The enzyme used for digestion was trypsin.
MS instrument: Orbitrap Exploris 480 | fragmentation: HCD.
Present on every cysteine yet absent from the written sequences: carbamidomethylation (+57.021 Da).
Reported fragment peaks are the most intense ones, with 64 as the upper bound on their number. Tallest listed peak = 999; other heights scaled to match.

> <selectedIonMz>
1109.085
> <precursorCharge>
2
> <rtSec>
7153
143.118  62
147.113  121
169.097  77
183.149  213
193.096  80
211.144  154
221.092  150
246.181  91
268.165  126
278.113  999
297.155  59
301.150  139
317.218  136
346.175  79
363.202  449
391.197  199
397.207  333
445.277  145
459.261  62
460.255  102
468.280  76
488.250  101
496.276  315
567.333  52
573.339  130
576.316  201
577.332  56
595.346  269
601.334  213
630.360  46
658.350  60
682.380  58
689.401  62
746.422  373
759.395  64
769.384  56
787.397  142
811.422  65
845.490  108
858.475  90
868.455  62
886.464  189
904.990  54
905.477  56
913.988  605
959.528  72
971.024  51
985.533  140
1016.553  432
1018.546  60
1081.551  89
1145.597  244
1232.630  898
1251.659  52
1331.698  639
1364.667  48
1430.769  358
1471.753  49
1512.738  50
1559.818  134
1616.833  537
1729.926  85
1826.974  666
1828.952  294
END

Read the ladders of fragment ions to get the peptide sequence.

The precursor's neutral mass is 2216.155 Da, given m/z 1109.085 and charge 2+.

Starting from water plus a proton (19.018), the y series reads from the C-terminus:
y1 147.113: +128.095 = K
y2 246.181: +99.068 = V
y3 317.218: +71.037 = A
y4 445.277: +128.059 = Q
y5 576.316: +131.039 = M
y6 689.401: +113.085 = L/I
y7 746.422: +57.021 = G
y8 845.490: +99.068 = V
y9 959.528: +114.038 = N
y10 1016.553: +57.025 = G
y11 1145.597: +129.044 = E
y12 1232.630: +87.033 = S
y13 1331.698: +99.068 = V
y14 1430.769: +99.071 = V
y15 1559.818: +129.049 = E
y16 1616.833: +57.015 = G
y17 1729.926: +113.093 = L/I
y18 1826.974: +97.048 = P
Remaining mass between the last y ion and MH+: 390.19 = an open gap

b ladder, starting at 1.007 for a proton, read from the N-terminus:
b2 221.092: +220.085 = a gap, perhaps G + Y
b3 278.113: +57.021 = G
b4 391.197: +113.084 = L/I
b5 488.250: +97.053 = P
b6 601.334: +113.084 = L/I
b7 658.350: +57.016 = G
b8 787.397: +129.047 = E
b9 886.464: +99.067 = V
b10 985.533: +99.069 = V
b ion 1471.753: +486.220 = an open gap

From these steps alone: <220.085>GLPLGEVVSEGNVGLMQAVK. Any L could be I.

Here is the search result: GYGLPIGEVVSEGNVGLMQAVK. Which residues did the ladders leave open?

- GY: calculated 220.085, observed 220.085
Calculated mass 2216.151 Da; observed 2216.155 Da.

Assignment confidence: 99%
Explained peaks: 147.113 -> y1 | 246.181 -> y2 | 317.218 -> y3 | 445.277 -> y4 | 576.316 -> y5 | 689.401 -> y6 | 746.422 -> y7 | 845.490 -> y8 | 959.528 -> y9 | 1016.553 -> y10 | 1145.597 -> y11 | 1232.630 -> y12 | 1331.698 -> y13 | 1430.769 -> y14 | 1559.818 -> y15 | 1616.833 -> y16 | 1729.926 -> y17 | 1826.974 -> y18 | 913.988 -> y18^2 | 221.092 -> b2 | 278.113 -> b3 | 391.197 -> b4 | 488.250 -> b5 | 601.334 -> b6 | 658.350 -> b7 | 787.397 -> b8 | 886.464 -> b9 | 985.533 -> b10 | 1471.753 -> b15 | 904.990 -> y18-18^2 | 905.477 -> y18-17^2 | 769.384 -> b8-18 | 868.455 -> b9-18 | 193.096 -> a2 | 363.202 -> a4 | 460.255 -> a5 | 573.339 -> a6 | 630.360 -> a7 | 858.475 -> a9 | 183.149 -> LP-28 internal | 211.144 -> LP internal | 268.165 -> GLP internal | 397.207 -> PIGE internal | 496.276 -> PIGEV internal | 595.346 -> PIGEVV internal